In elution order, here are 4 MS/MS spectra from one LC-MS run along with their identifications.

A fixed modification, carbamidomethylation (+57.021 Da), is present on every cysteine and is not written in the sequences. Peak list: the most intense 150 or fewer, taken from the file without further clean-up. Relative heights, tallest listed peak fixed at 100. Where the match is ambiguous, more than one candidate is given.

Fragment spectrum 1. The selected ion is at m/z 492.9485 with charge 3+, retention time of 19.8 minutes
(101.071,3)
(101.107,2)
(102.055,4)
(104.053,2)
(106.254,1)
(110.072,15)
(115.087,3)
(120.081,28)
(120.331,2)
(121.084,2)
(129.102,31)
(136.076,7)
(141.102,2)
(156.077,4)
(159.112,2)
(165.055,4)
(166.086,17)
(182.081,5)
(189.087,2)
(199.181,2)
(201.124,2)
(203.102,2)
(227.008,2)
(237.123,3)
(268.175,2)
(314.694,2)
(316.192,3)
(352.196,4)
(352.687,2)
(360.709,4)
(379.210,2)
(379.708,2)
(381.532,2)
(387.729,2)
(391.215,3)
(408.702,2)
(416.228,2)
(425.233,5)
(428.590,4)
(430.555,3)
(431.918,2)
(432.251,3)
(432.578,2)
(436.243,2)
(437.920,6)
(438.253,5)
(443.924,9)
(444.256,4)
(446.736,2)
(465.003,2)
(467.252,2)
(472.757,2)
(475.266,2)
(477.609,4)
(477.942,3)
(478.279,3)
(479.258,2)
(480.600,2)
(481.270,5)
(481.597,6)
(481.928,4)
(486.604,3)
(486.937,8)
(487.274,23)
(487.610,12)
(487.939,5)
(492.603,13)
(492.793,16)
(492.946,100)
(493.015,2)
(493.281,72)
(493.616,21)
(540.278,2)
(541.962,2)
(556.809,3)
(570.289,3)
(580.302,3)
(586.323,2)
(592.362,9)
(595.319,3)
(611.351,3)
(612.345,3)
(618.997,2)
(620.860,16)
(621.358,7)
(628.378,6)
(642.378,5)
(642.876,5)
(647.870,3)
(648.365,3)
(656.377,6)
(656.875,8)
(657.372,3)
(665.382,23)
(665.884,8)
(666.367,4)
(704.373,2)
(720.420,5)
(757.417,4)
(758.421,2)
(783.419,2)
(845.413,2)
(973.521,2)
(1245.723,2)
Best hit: KRITEEQARKAF [very high]
Calculated mass: 1475.8209 Da | Bonds covered: 7 of 11 | Organism: Homo sapiens | Termini: one end was not made by the enzyme | Order not shown by the fragments: K1-I3, T4-E5, A8-R9
Interpreted peaks: 166.086 -> y1, 237.123 -> y2, 592.362 -> y5, 720.420 -> y6, 360.709 -> y6^2+, 425.233 -> y7^2+, 540.278 -> y9^2+, 628.378 -> b5, 314.694 -> b5^2+, 757.417 -> b6, 379.210 -> b6^2+, 556.809 -> b9^2+, 620.860 -> b10^2+, 656.377 -> b11^2+, 352.196 -> y6-17^2+, 416.228 -> y7-18^2+, 666.367 -> y11-17^2+, 268.175 -> b2-17, 611.351 -> b5-17, 612.345 -> b10-17^2+, 647.870 -> b11-17^2+, 101.107 -> a1, 486.937 -> precursor-18^3+, 487.274 -> precursor-17^3+, 492.946 -> precursor^3+, 101.071 -> imm(Q), 102.055 -> imm(E), 120.081 -> imm(F), 121.084 -> imm(F) isotope, 487.610 -> precursor-17^3+ isotope, 493.281 -> precursor^3+ isotope, 493.616 -> precursor^3+ 2nd isotope, 621.358 -> b10^2+ isotope, 656.875 -> b11^2+ isotope, 657.372 -> b11^2+ 2nd isotope, 758.421 -> b6 isotope

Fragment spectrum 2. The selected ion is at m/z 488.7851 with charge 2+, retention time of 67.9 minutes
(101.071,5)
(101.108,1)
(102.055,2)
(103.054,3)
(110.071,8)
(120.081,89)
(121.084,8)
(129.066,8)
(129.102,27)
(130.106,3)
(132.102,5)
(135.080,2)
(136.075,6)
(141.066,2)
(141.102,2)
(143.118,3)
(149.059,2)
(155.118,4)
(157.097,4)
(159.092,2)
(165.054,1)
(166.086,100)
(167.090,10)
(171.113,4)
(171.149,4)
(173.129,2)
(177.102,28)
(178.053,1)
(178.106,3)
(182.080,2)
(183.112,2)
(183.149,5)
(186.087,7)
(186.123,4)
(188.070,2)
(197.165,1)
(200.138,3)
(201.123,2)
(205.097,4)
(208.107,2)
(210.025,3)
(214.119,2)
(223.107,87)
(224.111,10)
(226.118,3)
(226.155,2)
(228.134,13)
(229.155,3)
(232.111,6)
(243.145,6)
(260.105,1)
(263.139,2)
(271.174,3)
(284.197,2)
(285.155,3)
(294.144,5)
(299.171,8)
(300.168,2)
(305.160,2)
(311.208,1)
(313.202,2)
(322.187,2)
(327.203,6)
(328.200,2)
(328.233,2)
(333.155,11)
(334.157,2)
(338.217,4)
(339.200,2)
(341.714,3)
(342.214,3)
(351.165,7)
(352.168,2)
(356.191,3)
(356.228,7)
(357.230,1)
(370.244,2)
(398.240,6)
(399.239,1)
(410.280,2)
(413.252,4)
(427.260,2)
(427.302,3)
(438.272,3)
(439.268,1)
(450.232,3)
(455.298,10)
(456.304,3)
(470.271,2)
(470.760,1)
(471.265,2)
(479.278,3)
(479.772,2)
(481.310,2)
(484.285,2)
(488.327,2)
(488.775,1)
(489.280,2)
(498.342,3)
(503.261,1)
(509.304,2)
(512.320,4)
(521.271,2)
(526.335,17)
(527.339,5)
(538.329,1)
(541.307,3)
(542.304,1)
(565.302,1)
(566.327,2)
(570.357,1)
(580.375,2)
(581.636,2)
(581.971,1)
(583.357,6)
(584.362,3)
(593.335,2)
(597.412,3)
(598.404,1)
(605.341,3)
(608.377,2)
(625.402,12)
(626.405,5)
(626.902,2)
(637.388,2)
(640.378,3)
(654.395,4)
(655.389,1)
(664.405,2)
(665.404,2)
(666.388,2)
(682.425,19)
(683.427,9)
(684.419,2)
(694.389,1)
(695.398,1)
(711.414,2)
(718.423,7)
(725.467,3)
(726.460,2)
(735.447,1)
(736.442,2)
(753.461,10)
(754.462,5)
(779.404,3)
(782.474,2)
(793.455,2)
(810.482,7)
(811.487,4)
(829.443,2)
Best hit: KNIVAVGAGF with an M+1 precursor [very high]
Calculated mass: 974.5549 Da | Bonds covered: 8 of 9 | Organism: Homo sapiens | Order not shown by the fragments: K1-N2
Interpreted peaks: 166.086 -> y1, 223.107 -> y2, 294.144 -> y3, 351.165 -> y4, 450.232 -> y5, 521.271 -> y6, 243.145 -> b2, 356.228 -> b3, 455.298 -> b4, 526.335 -> b5, 625.402 -> b6, 313.202 -> b6^2+, 682.425 -> b7, 341.714 -> b7^2+, 753.461 -> b8, 810.482 -> b9, 205.097 -> y2-18, 333.155 -> y4-18, 226.118 -> b2-17, 338.217 -> b3-18, 339.200 -> b3-17, 438.272 -> b4-17, 509.304 -> b5-17, 608.377 -> b6-17, 735.447 -> b8-18, 793.455 -> b9-17, 101.108 -> a1, 328.233 -> a3, 427.302 -> a4, 498.342 -> a5, 725.467 -> a8, 479.278 -> precursor-18^2+, 479.772 -> precursor-17^2+, 101.071 -> internal GA-28, 129.066 -> internal GA, 129.102 -> internal VG-28, 143.118 -> internal VA-28, 157.097 -> internal VG, 171.113 -> internal VA, 186.087 -> internal GAG, 200.138 -> internal NI-28, 228.134 -> internal NI, 284.197 -> internal IVA, 285.155 -> internal VGAG, 299.171 -> internal AVGA, 327.203 -> internal NIV, 398.240 -> internal NIVA, 120.081 -> imm(F), 121.084 -> imm(F) isotope, 130.106 -> internal VG-28 isotope, 167.090 -> y1 isotope, 224.111 -> y2 isotope, 334.157 -> y4-18 isotope, 342.214 -> b7^2+ isotope, 352.168 -> y4 isotope, 357.230 -> b3 isotope, 399.239 -> internal NIVA isotope, 456.304 -> b4 isotope, 527.339 -> b5 isotope, 626.405 -> b6 isotope, 683.427 -> b7 isotope, 754.462 -> b8 isotope, 811.487 -> b9 isotope

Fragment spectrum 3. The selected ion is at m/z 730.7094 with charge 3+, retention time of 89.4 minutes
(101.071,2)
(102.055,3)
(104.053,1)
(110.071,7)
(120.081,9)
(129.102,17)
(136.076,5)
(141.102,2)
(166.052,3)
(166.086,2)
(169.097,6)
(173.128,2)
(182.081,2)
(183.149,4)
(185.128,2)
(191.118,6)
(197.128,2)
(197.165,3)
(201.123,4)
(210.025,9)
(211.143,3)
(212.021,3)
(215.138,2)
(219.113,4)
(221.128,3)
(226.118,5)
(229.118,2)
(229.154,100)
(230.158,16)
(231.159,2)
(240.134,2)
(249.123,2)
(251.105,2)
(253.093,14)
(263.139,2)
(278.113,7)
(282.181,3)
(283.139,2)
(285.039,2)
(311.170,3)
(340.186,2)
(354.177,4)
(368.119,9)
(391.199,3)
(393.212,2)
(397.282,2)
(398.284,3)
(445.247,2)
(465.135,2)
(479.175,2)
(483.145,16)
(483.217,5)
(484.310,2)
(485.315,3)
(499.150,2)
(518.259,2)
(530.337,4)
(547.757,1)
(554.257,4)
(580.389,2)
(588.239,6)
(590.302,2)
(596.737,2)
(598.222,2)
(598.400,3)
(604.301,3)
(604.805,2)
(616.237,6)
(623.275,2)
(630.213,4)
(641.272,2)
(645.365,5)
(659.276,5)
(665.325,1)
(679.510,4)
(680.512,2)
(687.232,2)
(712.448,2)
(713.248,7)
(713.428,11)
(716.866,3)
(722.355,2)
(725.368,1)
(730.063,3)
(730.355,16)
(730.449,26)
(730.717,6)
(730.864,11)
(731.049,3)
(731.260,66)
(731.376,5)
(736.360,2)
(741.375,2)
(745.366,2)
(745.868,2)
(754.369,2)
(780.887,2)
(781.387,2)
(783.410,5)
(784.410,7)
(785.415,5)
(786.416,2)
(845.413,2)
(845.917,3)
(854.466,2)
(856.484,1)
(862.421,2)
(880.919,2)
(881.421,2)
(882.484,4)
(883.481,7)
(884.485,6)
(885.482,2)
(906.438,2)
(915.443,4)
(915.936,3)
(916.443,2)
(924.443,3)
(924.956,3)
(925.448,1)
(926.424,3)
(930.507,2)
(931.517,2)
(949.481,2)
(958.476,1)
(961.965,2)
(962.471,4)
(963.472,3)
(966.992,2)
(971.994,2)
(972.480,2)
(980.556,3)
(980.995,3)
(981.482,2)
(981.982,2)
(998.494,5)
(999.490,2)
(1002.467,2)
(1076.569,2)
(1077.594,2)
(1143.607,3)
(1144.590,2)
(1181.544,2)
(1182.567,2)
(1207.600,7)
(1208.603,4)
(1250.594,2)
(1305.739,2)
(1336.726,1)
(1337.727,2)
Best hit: KKM(ox)TEEYPALPQGAEASLPL with an M+1 precursor [high]
Calculated mass: 2188.1086 Da | Bonds covered: 11 of 19 | Organism: Homo sapiens | Order not shown by the fragments: M3-Y7, P8-A9, P11-Q12, P19-L20
Interpreted peaks: 229.154 -> y2, 129.102 -> b2^2+, 926.424 -> b7, 547.757 -> b9^2+, 1207.600 -> b10, 604.301 -> b10^2+, 716.866 -> b12^2+, 745.366 -> b13^2+, 780.887 -> b14^2+, 845.413 -> b15^2+, 880.919 -> b16^2+, 924.443 -> b17^2+, 980.995 -> b18^2+, 211.143 -> y2-18, 1077.594 -> y11-18, 1143.607 -> b10-64, 736.360 -> b13-18^2+, 915.443 -> b17-18^2+, 971.994 -> b18-18^2+, 972.480 -> b18-17^2+, 282.181 -> internal PAL, 283.139 -> internal PQG, 354.177 -> internal PQGA, 483.217 -> internal PQGAE, 554.257 -> internal PQGAEA, 101.071 -> imm(Q), 102.055 -> imm(E), 104.053 -> imm(M), 136.076 -> imm(Y), 230.158 -> y2 isotope, 231.159 -> y2 2nd isotope, 604.805 -> b10^2+ isotope, 745.868 -> b13^2+ isotope, 781.387 -> b14^2+ isotope, 845.917 -> b15^2+ isotope, 881.421 -> b16^2+ isotope, 915.936 -> b17-18^2+ isotope, 916.443 -> b17-18^2+ 2nd isotope, 1208.603 -> b10 isotope

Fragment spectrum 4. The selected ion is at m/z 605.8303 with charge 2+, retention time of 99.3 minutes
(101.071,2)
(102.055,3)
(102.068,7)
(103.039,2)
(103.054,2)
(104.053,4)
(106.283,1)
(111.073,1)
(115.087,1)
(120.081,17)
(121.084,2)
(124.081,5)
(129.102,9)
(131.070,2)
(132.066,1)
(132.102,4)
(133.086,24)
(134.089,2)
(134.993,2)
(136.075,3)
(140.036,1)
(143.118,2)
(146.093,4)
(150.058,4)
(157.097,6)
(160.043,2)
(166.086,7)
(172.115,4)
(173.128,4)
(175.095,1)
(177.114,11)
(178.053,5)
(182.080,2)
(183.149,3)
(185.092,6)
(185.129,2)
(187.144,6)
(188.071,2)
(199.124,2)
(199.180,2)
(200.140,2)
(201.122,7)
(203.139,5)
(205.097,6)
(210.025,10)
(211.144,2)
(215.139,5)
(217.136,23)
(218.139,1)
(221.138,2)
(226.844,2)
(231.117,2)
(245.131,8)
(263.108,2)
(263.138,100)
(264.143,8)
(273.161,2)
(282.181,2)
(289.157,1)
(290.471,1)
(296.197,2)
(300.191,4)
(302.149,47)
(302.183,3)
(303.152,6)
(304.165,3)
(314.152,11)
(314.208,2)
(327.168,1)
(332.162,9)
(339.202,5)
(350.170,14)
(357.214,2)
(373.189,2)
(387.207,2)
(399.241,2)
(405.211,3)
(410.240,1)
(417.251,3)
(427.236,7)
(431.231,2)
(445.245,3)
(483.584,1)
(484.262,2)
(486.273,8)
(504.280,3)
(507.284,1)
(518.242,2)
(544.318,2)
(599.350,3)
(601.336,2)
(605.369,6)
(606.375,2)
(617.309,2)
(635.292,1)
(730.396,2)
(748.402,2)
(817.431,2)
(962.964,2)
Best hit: MISIVGFLSPF [very high]
Calculated mass: 1209.6468 Da | Bonds covered: 9 of 10 | Organism: Homo sapiens | Termini: one end was not made by the enzyme | Order not shown by the fragments: M1-I2
Interpreted peaks: 166.086 -> y1, 263.138 -> y2, 350.170 -> y3, 245.131 -> b2, 332.162 -> b3, 445.245 -> b4, 544.318 -> b5, 601.336 -> b6, 748.402 -> b7, 314.152 -> b3-18, 427.236 -> b4-18, 730.396 -> b7-18, 217.136 -> a2, 304.165 -> a3, 417.251 -> a4, 129.102 -> internal VG-28, 157.097 -> internal VG, 173.128 -> internal IS-28, 185.092 -> internal SP, 201.122 -> internal IS, 205.097 -> internal GF, 282.181 -> internal SIV-18, 296.197 -> internal ISI-18, 300.191 -> internal SIV, 314.208 -> internal ISI, 357.214 -> internal SIVG, 405.211 -> internal GFLS, 104.053 -> imm(M), 120.081 -> imm(F), 121.084 -> imm(F) isotope, 218.139 -> a2 isotope, 264.143 -> y2 isotope

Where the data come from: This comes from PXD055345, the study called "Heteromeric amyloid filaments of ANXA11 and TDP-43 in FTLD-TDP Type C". Sample: Homo sapiens. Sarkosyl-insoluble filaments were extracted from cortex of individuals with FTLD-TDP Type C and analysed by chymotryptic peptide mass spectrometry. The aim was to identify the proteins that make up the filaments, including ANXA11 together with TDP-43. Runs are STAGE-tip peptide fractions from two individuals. Recorded for this sample: material: prefrontal cortex, sarkosyl-insoluble filament extract; clinical group: FTLD-TDP type C; extract: sarkosyl-insoluble, chymotrypsin digest; fraction: 4. Digested with chymotrypsin. Note that the data were acquired on Q Exactive Plus with HCD fragmentation.